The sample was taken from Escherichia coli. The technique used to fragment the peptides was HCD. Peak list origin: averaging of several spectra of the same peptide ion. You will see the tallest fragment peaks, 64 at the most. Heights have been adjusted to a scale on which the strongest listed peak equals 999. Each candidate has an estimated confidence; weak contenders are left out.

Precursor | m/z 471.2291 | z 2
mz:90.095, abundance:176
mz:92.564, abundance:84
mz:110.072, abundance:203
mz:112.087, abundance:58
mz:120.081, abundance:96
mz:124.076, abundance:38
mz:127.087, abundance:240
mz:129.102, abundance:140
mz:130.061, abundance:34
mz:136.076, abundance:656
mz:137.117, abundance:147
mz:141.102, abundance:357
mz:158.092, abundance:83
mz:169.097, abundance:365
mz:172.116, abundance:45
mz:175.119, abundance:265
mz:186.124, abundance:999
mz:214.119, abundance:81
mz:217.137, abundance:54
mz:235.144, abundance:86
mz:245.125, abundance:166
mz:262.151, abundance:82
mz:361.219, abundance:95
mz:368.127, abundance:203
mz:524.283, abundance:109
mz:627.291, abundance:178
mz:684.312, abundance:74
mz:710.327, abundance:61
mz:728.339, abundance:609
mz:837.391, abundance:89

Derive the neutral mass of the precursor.
From (m/z − 1.00728) × 2 we get 940.444 Da.

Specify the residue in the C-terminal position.
That is arginine (R).

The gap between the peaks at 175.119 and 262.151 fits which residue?
The spacing comes out at 87.032. That corresponds to serine (S), residue mass 87.032.

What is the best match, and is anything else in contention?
{"NVTCYVSR": "near certain"}

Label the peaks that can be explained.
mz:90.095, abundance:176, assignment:none
mz:92.564, abundance:84, assignment:none
mz:110.072, abundance:203, assignment:none
mz:112.087, abundance:58, assignment:imm. R-NH3
mz:120.081, abundance:96, assignment:none
mz:124.076, abundance:38, assignment:none
mz:127.087, abundance:240, assignment:none
mz:129.102, abundance:140, assignment:none
mz:130.061, abundance:34, assignment:none
mz:136.076, abundance:656, assignment:imm. Y
mz:137.117, abundance:147, assignment:none
mz:141.102, abundance:357, assignment:none
mz:158.092, abundance:83, assignment:y1-NH3
mz:169.097, abundance:365, assignment:none
mz:172.116, abundance:45, assignment:none
mz:175.119, abundance:265, assignment:y1
mz:186.124, abundance:999, assignment:a2
mz:214.119, abundance:81, assignment:b2
mz:217.137, abundance:54, assignment:none
mz:235.144, abundance:86, assignment:none
mz:245.125, abundance:166, assignment:y2-NH3
mz:262.151, abundance:82, assignment:y2
mz:361.219, abundance:95, assignment:y3
mz:368.127, abundance:203, assignment:int. TCY
mz:524.283, abundance:109, assignment:y4
mz:627.291, abundance:178, assignment:y5
mz:684.312, abundance:74, assignment:none
mz:710.327, abundance:61, assignment:y6-H2O
mz:728.339, abundance:609, assignment:y6
mz:837.391, abundance:89, assignment:none

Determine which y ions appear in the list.
y1, y2, y3, y4, y5 and y6.

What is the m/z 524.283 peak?
Peak at m/z 524.283, assigned y4: the last 4 residues (YVSR), charge 1+.